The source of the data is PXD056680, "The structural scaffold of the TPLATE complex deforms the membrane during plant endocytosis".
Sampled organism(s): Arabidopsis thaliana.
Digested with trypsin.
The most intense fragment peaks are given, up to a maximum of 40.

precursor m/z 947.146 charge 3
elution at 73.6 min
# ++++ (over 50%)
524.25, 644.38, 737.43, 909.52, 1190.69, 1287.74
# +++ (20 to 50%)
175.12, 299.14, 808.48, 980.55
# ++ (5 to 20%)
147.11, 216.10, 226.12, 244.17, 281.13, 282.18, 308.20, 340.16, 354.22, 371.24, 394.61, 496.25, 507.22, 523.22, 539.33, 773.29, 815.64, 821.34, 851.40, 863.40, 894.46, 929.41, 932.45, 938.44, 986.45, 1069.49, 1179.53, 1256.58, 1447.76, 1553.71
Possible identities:
* PSNPQPNQSNLSQC(+57.02)PPLATAPTPAPVR (confident, 99%)
Modified residues: carbamidomethylation on C14; Intensity explained: 77%; Bonds covered: 12 of 26; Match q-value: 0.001; Protein match: bZIP transcription factor 18 (BZIP18, O22873); Species: Arabidopsis thaliana; Specificity: one end was not made by the enzyme; Order taken from the database: P1-N3, P4-Q5, P6-Q8, S9-C14, P16-L17, P21-T22, P23-A24, P25-V26
Peaks accounted for: 175.12 (y1); 216.10 (int. QS); 226.12 (int. PQ); 281.13 (b3-H2O); 282.18 (int. PLA); 299.14 (b3); 308.20 (int. PPL); 340.16 (int. NPQ); 354.22 (y3-NH3); 371.24 (y3); 507.22 (b5-NH3); 524.25 (b5); 539.33 (y5); 644.38 (y13 2+); 737.43 (y7); 808.48 (y8); 863.40 (b8); 909.52 (y9); 980.55 (y10); 1190.69 (y12); 1287.74 (y13)